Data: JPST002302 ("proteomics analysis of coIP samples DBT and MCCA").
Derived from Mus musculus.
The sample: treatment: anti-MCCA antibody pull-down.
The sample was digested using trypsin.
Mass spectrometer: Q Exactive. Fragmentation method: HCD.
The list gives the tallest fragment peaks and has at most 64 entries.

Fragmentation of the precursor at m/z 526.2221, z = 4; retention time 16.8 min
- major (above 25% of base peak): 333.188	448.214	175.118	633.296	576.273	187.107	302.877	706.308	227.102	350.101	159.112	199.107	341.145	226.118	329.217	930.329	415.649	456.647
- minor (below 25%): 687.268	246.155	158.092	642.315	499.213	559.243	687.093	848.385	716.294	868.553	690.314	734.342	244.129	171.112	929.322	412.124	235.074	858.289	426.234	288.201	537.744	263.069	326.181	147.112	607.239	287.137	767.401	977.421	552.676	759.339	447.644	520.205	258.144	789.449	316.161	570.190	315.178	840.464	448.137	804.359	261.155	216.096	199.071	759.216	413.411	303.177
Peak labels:
175.118  y1
246.155  y2
333.188  y3
448.214  y4
576.273  y5
633.296  y6
734.342  y7
848.385  y8
977.421  y9
537.744  y10^2
187.107  b2
244.129  b3
759.216  b7
858.289  b8
929.322  b9
158.092  y1-17
315.178  y3-18
316.161  y3-17
216.096  y4-17^2
559.243  y5-17
226.118  b3-18
426.234  b5-18
159.112  a2
171.112  internal GI
199.107  internal PE-28
227.102  internal PE
235.074  internal SM[+15.9949]
258.144  internal SGI
341.145  internal PEN
499.213  internal PENTG
Putative peptide: VSGISM[+15.9949]DVAVPENTGQDSAR and an iron(III) ion in place of three protons (+52.911 Da), position not fixed by the fragments (prob. 0.90)
Protein match: Basement membrane-specific heparan sulfate proteoglycan core protein (Hspg2, E9PZ16); Position in protein: 1102-1121; Observed mass: 2100.859 Da